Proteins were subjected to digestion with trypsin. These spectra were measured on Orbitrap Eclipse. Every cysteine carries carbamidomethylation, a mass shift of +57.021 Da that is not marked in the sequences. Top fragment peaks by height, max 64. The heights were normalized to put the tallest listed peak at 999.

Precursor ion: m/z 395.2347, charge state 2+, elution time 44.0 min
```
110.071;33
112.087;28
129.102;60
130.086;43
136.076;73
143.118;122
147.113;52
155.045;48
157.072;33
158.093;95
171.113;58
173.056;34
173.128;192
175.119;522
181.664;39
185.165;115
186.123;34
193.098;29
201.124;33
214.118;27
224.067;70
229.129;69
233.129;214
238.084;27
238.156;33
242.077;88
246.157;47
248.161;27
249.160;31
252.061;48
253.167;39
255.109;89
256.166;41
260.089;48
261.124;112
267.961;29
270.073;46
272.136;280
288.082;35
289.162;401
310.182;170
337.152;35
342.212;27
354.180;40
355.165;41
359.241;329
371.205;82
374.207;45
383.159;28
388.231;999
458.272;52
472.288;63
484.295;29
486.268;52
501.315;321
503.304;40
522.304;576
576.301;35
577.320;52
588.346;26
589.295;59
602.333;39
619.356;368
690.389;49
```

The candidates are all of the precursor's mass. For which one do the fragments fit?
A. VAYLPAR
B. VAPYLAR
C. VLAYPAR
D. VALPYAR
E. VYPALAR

Option: B; peptide: VAPYLAR. How many b and y ions does each candidate match? 6 for A, 8 for B, 5 for C, 6 for D and 4 for E.

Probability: 99%
Peak labels: immonium R-NH3 at 112.087 | immonium Y at 136.076 | a2 at 143.118 | y1-NH3 at 158.093 | b2 at 171.113 | y1 at 175.119 | y2-NH3 at 229.129 | y2 at 246.157 | y5++ at 310.182 | y3-NH3 at 342.212 | y3 at 359.241 | int PYL at 374.207 | y4 at 522.304 | y5-NH3 at 602.333 | y5 at 619.356 | y6 at 690.389